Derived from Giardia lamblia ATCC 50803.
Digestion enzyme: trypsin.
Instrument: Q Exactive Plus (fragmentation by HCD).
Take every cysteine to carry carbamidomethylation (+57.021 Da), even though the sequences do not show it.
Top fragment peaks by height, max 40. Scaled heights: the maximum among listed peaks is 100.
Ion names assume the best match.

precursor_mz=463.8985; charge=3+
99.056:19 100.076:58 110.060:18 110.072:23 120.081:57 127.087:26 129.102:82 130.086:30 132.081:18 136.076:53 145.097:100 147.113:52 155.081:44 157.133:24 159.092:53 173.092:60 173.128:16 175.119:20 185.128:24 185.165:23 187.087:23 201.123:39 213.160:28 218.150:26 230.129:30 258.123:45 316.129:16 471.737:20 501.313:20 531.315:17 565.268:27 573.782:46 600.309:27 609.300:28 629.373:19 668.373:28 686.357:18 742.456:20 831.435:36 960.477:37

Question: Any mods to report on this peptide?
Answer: No, nothing to report.

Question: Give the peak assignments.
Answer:
y1 +K	147.113
y2 +A	218.150
y5 +EAL	531.315
y6 +H	668.373
y7 +Y	831.435
y8 +E	960.477
y9++ +W	573.782
y10++ +A	609.300
b2 +AT	173.092
y1-H2O	129.102
y1-NH3	130.086
y2-NH3	201.123
y8-H2O++	471.737
y9-NH3++	565.268
b2-H2O	155.081
a2	145.097
internal-AL-CO	157.133
internal-AL	185.128
internal-AW-CO	230.129
internal-AW	258.123
internal-WE	316.129
imm(H)	110.072
imm(Y)	136.076
imm(W)	159.092

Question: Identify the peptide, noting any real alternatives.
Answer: ATAWEYHEALAK (very high, 99%)

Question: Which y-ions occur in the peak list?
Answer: y1, y2, y5, y6, y7, y8, y9 and y10.

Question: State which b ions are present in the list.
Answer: b2.